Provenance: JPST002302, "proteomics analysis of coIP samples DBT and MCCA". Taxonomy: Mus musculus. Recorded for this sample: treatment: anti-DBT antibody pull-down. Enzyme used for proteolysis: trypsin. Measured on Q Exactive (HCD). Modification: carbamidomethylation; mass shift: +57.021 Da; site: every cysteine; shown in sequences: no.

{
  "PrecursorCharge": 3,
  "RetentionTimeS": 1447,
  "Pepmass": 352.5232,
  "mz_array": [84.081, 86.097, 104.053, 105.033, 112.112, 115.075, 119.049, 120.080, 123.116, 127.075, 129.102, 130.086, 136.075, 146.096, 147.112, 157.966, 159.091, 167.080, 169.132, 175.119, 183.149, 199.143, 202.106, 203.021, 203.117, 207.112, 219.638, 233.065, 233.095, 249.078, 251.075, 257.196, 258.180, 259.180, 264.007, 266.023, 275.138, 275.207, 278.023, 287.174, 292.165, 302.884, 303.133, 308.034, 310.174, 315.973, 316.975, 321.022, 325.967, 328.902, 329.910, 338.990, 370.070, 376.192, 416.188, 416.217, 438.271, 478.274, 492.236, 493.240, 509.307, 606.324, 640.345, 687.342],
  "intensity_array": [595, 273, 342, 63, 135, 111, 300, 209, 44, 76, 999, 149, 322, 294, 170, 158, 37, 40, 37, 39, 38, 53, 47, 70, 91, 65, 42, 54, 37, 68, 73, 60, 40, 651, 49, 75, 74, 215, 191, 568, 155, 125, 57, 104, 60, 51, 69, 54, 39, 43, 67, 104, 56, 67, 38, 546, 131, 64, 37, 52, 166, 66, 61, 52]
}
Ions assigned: 147.112 (y1), 275.207 (y2), 438.271 (y3), 219.638 (y3 2+), 509.307 (y4), 640.345 (y5), 287.174 (b2), 416.217 (b3), 129.102 (y1-H2O), 130.086 (y1-NH3), 257.196 (y2-H2O), 258.180 (y2-NH3), 376.192 (y6-H2O 2+), 112.112 (a1), 259.180 (a2), 292.165 (int YK), 84.081 (imm. K-NH3), 86.097 (imm. L/I), 104.053 (imm. M), 120.080 (imm. F), 136.075 (imm. Y)
Peptide call: (+26)-LFEMAYKK
How sure: 90%
Modifications: an acetaldehyde adduct on the N-terminus | Calculated mass: 1054.5521 Da | Precursor error: -4.1 ppm | Share of listed intensity explained: 64% | Bond coverage: 6 of 7 | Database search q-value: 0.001 | Protein: Stress-70 protein, mitochondrial (Hspa9, P38647) | Observed mass: 1054.548 Da | Order taken from the database: L1-F2